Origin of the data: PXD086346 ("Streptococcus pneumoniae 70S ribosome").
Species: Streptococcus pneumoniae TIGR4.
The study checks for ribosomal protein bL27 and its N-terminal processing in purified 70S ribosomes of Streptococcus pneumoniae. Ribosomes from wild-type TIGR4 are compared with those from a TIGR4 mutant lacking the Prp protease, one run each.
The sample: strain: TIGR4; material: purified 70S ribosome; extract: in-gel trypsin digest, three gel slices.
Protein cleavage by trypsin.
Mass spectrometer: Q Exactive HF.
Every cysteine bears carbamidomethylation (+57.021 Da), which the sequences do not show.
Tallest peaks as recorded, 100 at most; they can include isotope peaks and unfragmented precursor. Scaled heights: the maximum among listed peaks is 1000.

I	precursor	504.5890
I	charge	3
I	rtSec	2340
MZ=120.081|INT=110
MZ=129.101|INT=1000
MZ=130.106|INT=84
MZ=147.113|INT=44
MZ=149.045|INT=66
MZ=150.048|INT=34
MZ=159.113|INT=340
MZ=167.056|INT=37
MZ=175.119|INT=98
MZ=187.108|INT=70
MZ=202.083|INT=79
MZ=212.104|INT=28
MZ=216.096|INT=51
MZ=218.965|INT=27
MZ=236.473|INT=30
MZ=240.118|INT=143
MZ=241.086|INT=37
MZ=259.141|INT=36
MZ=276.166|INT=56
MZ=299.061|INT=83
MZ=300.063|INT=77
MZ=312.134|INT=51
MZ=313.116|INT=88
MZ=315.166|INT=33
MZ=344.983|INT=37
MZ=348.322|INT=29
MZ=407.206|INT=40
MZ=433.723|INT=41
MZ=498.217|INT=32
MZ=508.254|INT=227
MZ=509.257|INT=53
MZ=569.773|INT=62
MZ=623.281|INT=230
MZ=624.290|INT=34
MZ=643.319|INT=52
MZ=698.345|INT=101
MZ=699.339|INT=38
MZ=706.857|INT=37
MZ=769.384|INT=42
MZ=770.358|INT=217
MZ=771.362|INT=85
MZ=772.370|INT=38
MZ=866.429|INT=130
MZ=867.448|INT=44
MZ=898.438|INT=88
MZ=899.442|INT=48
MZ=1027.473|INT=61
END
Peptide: VKEQEKFDTMTR (confidence 99%)
Monoisotopic mass: 1510.7450 Da | Precursor mass error: +0.1 ppm | Share of listed intensity explained: 22% | Cleavages seen: 6 of 11 | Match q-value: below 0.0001 | From protein: DEAD-box ATP-dependent RNA helicase CshA (cshA, P0A4D7) | Protein positions: 221-232 | Taxon: Streptococcus pneumoniae | Neutral mass: 1510.745 Da | Order not shown by the fragments: V1-E5, K6-F7
What each peak is: y1 = 175.119, y2 = 276.166, y3 = 407.206, y4 = 508.254, y5 = 623.281, y7 = 898.438, y2-NH3 = 259.141, immonium F = 120.081, y4 M+1 = 509.257, y7 M+1 = 899.442